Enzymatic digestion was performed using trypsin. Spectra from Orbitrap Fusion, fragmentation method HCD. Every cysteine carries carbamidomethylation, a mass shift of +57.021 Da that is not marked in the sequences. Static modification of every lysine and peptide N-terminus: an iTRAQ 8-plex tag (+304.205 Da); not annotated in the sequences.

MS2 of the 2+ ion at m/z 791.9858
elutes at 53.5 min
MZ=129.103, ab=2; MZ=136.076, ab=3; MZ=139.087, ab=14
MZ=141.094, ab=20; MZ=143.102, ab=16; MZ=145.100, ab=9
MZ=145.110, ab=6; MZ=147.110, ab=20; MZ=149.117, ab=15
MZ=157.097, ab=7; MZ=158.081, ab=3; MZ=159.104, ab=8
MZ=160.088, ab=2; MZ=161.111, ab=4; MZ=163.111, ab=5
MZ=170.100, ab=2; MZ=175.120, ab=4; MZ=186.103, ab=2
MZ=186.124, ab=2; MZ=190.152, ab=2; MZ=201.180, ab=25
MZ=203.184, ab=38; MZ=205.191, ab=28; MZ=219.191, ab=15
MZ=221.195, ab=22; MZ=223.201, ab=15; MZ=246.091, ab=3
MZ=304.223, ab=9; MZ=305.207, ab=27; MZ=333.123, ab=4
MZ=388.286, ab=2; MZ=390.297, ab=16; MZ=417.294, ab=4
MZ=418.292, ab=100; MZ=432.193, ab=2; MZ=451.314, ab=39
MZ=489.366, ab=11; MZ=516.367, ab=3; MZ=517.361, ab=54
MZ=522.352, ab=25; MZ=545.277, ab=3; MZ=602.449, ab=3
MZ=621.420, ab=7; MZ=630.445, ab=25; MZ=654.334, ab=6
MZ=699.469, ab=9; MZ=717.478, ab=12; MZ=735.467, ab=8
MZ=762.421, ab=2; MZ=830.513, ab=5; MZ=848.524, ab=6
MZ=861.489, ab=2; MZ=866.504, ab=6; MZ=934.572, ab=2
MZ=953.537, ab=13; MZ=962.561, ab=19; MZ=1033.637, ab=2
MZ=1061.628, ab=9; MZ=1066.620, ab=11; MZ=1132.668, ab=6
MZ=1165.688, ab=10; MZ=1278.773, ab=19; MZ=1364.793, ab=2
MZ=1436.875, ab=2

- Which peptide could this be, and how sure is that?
  1) LVLSMNVAK	99%

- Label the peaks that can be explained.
  internal-MN (246.09) | internal-SMN (333.12) | a1 (390.30) | b1 (418.29) | internal-SMNV (432.19) | y1 (451.31) | a2 (489.37) | b2 (517.36) | y2 (522.35) | a3 (602.45) | y3 (621.42) | b3 (630.45) | b4-H2O (699.47) | b4 (717.48) | y4 (735.47) | b5-H2O (830.51) | b5 (848.52) | y5 (866.50) | a6 (934.57) | y6 (953.54) | b6 (962.56) | a7 (1033.64) | b7 (1061.63) | y7 (1066.62) | b8 (1132.67) | y8 (1165.69)

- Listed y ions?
  y1, y2, y3, y4, y5, y6, y7 and y8.